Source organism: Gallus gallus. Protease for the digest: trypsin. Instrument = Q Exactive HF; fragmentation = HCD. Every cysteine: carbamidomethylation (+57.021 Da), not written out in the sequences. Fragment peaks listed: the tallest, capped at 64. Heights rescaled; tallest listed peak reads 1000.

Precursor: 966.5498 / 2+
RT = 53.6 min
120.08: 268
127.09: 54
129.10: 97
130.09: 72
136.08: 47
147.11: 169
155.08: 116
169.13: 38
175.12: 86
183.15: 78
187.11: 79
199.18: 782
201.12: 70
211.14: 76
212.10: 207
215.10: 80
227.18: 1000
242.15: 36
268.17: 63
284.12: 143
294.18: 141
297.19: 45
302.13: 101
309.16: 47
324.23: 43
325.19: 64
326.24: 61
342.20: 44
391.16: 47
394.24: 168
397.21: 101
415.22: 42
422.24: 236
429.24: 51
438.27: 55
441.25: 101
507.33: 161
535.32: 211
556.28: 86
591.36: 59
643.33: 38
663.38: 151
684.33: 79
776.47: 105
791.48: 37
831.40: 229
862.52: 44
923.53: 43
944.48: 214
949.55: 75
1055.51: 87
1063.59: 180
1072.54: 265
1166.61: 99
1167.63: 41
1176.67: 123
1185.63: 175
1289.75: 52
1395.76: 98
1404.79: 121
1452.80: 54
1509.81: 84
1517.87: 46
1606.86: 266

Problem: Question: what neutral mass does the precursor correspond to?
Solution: 1931.085 Da, i.e. (m/z − 1.00728) × 2.

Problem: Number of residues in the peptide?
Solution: Residues: 17.

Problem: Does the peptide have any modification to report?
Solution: No, nothing to report.

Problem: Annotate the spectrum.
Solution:
y1	147.11
y2	294.18
y3	441.25
y4	556.28
y5	684.33
y6	831.40
y7	944.48
y8	1072.54
y9	1185.63
y11	1395.76
y13	1509.81
y14	1606.86
b2	227.18
b3	326.24
y1-H2O	129.10
y1-NH3	130.09
y8-NH3	1055.51
a2	199.18
PG-CO internal	127.09
PG internal	155.08
PL-CO internal	183.15
PL internal	211.14
PGG internal	212.10
LQ internal	242.15
GPL internal	268.17
PGGP internal	309.16
PLL internal	324.23
GGPL internal	325.19
FQD internal	391.16
PGGPL internal	422.24
PGGPLL internal	535.32
immonium F	120.08

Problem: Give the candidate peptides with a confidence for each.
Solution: LIVPGGPLLQIFQDFFK [very high, 99%]

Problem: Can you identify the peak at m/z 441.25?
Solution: The ion y3 gives the peak at m/z 441.25; it corresponds to the last 3 residues (FFK), charge 1+.

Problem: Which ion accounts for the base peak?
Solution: The peak at m/z 227.18 is b2: the first 2 residues (LI), charge 1+.

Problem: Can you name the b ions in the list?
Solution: b2 and b3.